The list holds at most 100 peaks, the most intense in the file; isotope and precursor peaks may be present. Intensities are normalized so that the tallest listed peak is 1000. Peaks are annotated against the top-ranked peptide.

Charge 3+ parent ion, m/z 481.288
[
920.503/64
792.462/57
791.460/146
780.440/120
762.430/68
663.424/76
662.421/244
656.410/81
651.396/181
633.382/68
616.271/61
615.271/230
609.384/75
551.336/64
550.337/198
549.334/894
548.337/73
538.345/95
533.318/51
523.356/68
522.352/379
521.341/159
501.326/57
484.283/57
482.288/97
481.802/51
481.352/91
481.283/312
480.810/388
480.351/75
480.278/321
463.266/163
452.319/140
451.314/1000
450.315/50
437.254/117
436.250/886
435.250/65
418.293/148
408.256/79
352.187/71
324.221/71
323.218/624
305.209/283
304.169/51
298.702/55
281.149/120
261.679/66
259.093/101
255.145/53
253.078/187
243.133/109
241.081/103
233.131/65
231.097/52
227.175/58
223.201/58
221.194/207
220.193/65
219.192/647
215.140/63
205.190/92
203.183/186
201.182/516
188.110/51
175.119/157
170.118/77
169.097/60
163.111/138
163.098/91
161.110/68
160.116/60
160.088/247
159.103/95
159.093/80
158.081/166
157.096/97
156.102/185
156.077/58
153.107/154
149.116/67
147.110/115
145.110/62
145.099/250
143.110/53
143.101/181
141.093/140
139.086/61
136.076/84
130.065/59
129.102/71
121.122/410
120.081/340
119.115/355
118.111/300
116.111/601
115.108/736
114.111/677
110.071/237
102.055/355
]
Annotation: 451.31 -> y1, 522.35 -> y2, 261.68 -> y2^2+, 651.40 -> y3, 780.44 -> y4, 436.25 -> b1, 549.33 -> b2, 662.42 -> b3, 791.46 -> b4, 920.50 -> b5, 633.38 -> y3-H2O, 762.43 -> y4-H2O, 408.26 -> a1, 521.34 -> a2, 102.06 -> E immonium, 305.21 -> cleaved tag, 114.11 -> reporter ion, 115.11 -> reporter ion, 116.11 -> reporter ion, 118.11 -> reporter ion, 119.12 -> reporter ion, 121.12 -> reporter ion, 437.25 -> b1 13C, 452.32 -> y1 13C, 523.36 -> y2 13C, 550.34 -> b2 13C, 551.34 -> b2 13C2, 663.42 -> b3 13C, 792.46 -> b4 13C
Assignment: (itraq8)-MIIEEAK(itraq8), 0.98
Elemental formula: C50[13C]14H112N14[15N]2O18S
Calculated monoisotopic mass: 1440.8472 Da
Cleavages seen: 6 of 6
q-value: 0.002
Protein match: T-complex protein 1 subunit epsilon (C7M84_020923, A0A3R7P4W6)
Order not fixed by the main ion series: none

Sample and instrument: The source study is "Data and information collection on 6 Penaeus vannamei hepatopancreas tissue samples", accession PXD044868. Source species: Penaeus vannamei. The sample: material: hepatopancreas; treatment: white spot syndrome virus infection; time: 12 h post infection. The sample was digested using trypsin. Spectra from Q Exactive HF.